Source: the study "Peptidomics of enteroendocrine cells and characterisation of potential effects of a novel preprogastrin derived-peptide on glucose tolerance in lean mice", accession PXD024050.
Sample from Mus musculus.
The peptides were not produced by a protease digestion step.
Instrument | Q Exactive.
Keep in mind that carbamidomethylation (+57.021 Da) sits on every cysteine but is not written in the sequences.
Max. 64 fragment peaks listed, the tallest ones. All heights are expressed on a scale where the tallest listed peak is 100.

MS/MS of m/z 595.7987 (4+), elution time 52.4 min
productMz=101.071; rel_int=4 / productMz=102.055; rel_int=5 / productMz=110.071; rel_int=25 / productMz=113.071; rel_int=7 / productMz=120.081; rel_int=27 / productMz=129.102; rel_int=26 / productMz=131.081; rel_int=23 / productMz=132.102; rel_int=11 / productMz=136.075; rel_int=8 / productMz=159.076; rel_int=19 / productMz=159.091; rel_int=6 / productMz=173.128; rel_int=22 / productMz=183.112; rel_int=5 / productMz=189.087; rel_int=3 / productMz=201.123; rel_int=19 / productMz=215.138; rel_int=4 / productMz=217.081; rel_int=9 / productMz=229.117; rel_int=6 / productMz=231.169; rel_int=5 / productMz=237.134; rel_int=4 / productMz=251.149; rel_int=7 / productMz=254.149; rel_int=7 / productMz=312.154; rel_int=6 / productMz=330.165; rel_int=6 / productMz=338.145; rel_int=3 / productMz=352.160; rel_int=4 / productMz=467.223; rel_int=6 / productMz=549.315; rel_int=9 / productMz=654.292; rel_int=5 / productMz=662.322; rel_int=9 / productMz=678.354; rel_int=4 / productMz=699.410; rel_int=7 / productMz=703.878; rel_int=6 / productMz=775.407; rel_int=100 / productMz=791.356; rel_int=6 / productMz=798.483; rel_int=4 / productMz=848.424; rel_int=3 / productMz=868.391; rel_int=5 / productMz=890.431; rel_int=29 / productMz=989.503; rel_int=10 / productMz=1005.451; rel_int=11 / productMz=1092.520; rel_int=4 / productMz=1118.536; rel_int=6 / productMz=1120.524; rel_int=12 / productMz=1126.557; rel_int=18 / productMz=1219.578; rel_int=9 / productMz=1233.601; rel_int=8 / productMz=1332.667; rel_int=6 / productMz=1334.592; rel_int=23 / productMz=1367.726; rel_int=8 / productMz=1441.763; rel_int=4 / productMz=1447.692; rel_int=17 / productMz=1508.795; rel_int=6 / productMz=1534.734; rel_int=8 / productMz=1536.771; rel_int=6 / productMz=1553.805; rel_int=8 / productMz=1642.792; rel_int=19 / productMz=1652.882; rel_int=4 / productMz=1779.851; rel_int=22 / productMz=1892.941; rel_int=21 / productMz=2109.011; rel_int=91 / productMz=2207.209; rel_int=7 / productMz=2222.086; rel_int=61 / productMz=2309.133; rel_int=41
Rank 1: ASLSELHCDKLHVDPENFRL
Assignment confidence: confident, 99%
Not ruled out: none found
Modifications: only the fixed ones | Calculated mass: 2379.1641 Da | Error: +0.7 ppm | Intensity explained: 72% | Backbone bonds with an ion: 14 of 19 | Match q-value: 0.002 | Order taken from the database: S4-E5, C8-D9, K10-L11, N17-R19
Explained peaks: 775.41 is y_6 | 2109.01 is y_17 | 2222.09 is y_18 | 2309.13 is y_19 | 890.43 is y_7 | 120.08 is imm F | 110.07 is imm H | 131.08 is a_2 | 1779.85 is y_14 | 173.13 is internal-SL-CO | 1892.94 is y_15 | 201.12 is internal-SL | 159.08 is b_2 | 1642.79 is y_13 | 1126.56 is y_9 | 132.10 is y_1 | 989.50 is y_8 | 549.32 is y_4 | 217.08 is internal-SE | 1367.73 is y_11 | 254.15 is b_3-H2O | 251.15 is internal-LH | 330.17 is internal-LSE | 467.22 is internal-SELH | 312.15 is internal-VDP | 183.11 is internal-SL-H2O | 102.06 is imm E | 678.35 is y_5 | 352.16 is internal-HVD | 237.13 is internal-HV | 189.09 is internal-SE-CO